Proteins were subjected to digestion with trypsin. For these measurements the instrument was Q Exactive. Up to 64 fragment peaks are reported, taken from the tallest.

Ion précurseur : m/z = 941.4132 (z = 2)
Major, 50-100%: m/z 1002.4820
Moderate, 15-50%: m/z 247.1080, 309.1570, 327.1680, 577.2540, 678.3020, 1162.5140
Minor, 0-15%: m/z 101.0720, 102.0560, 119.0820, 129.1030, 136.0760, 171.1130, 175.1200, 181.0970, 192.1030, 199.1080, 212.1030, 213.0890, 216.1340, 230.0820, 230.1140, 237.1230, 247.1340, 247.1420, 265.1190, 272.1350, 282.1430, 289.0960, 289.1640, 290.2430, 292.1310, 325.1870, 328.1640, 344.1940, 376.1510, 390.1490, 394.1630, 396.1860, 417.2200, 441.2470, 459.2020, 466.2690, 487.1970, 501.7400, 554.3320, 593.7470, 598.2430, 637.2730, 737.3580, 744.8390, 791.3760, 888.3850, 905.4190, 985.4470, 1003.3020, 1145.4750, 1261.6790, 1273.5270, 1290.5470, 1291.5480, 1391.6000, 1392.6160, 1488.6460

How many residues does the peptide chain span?
It has 15 residues.

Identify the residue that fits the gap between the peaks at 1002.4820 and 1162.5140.
Subtraction gives 160.0320, which matches the residue mass of cysteine (C) with carbamidomethylation (160.0306).

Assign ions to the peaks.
{"175.1200": "y(1) +R", "289.1640": "y(2) +N", "417.2200": "y(3) +Q", "577.2540": "y(4) +C(cam)", "678.3020": "y(5) +T", "791.3760": "y(6) +L", "905.4190": "y(7) +N", "1002.4820": "y(8) +P", "501.7400": "y(8)++", "1162.5140": "y(9) +C(cam)", "1290.5470": "y(10) +Q", "1391.6000": "y(11) +T", "1488.6460": "y(12) +P", "744.8390": "y(12)++", "265.1190": "b(2) +YT", "394.1630": "b(3) +E", "272.1350": "y(2)-NH3", "888.3850": "y(7)-NH3", "985.4470": "y(8)-NH3", "1145.4750": "y(9)-NH3", "1273.5270": "y(10)-NH3", "637.2730": "y(10)-NH3++", "247.1080": "b(2)-H2O", "376.1510": "b(3)-H2O", "237.1230": "a(2)", "171.1130": "internal-PT-CO", "181.0970": "internal-PT-H2O", "199.1080": "internal-PT", "212.1030": "internal-PN", "230.1140": "internal-TQ", "289.0960": "internal-QC(cam)", "309.1570": "internal-PTQ-H2O", "325.1870": "internal-PNL", "327.1680": "internal-PTQ", "487.1970": "internal-PTQC(cam)", "101.0720": "Imm-Q", "102.0560": "Imm-E", "136.0760": "Imm-Y"}

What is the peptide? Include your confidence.
YTEPTQC(cam)PNLTC(cam)QNR
Conf.: firm